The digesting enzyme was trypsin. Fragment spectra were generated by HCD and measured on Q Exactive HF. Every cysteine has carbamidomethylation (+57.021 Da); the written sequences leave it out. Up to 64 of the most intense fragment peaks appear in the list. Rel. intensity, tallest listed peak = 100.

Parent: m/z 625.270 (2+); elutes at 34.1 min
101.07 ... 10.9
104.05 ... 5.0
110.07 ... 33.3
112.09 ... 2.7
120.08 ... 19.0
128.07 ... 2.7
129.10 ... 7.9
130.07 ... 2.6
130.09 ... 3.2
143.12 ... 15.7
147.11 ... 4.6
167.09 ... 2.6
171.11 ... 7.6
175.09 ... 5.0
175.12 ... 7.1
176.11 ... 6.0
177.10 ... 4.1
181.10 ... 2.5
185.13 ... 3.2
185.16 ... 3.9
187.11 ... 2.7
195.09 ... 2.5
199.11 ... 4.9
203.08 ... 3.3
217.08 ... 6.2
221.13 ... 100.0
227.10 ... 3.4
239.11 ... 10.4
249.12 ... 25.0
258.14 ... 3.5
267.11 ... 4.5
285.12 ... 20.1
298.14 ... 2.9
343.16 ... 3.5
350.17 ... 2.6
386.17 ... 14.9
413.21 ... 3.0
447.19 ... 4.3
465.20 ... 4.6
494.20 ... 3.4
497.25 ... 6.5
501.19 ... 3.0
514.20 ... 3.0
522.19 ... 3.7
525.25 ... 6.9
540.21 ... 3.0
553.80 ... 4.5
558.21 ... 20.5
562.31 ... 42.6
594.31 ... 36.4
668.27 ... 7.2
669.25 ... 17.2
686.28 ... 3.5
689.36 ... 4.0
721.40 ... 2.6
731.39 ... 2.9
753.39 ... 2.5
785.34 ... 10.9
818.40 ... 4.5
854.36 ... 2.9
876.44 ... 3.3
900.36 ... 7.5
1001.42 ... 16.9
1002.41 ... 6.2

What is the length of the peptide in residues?
11 residues.

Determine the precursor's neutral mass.
M = (m/z − 1.00728) × 2 = 1248.525 Da.

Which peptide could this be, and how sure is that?
1. TFTDVQGDTHE (very high)

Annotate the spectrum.
mz,ion
101.07,immonium Q
110.07,immonium H
120.08,immonium F
217.08,internal TD
221.13,a2
239.11,internal TH
249.12,b2
267.11,y2-H2O
285.12,y2
343.16,internal DVQ
350.17,b3
386.17,y3
447.19,b4-H2O
465.20,b4
501.19,y4
540.21,y5-H2O
558.21,y5
668.27,y6-H2O
669.25,y6-NH3
686.28,y6
785.34,y7
900.36,y8
1001.42,y9

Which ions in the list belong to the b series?
b2, b3 and b4.

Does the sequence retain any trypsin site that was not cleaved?
No site was missed.

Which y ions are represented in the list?
y2, y3, y4, y5, y6, y7, y8 and y9.